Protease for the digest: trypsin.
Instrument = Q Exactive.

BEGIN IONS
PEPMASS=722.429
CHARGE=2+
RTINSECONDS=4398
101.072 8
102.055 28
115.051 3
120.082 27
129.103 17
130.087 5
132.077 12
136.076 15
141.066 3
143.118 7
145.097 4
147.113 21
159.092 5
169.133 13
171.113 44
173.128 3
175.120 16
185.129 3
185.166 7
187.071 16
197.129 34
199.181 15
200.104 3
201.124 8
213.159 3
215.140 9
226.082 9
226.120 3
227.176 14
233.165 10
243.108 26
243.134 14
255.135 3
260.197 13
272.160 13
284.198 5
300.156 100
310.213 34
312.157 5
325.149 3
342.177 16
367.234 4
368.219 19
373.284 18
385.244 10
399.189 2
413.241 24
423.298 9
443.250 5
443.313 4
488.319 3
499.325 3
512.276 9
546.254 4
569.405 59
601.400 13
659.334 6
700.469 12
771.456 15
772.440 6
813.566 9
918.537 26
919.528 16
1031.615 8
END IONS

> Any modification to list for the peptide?
No, none.

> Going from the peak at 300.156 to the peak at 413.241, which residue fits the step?
Between the peaks lies a gap of 113.085, matching leucine or isoleucine (L/I), for which the residue mass is 113.084.

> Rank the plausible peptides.
LGELLFSDPVLLK
Probability: 0.99

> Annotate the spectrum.
y1 = 147.113, y2 = 260.197, y3 = 373.284, y5 = 569.405, y7 = 771.456, y8 = 918.537, y9 = 1031.615, b2 = 171.113, b3 = 300.156, b4 = 413.241, y1-18 = 129.103, y1-17 = 130.087, a2 = 143.118, a3 = 272.160, a4 = 385.244, internal-PV-28 = 169.133, internal-VL-28 = 185.166, internal-GE = 187.071, internal-PV = 197.129, internal-LL-28 = 199.181, internal-VL = 213.159, internal-EL-28 = 215.140, internal-LL = 227.176, internal-EL = 243.134, internal-PVL = 310.213, internal-DPV = 312.157, internal-SDPV = 399.189, internal-PVLL = 423.298, immonium E = 102.055, immonium F = 120.082

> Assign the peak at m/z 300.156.
At m/z 300.156 the ion is b3, which denotes the first 3 residues (LGE), charge 1+.

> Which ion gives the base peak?
At m/z 300.156: b3, corresponding to the first 3 residues (LGE), charge 1+.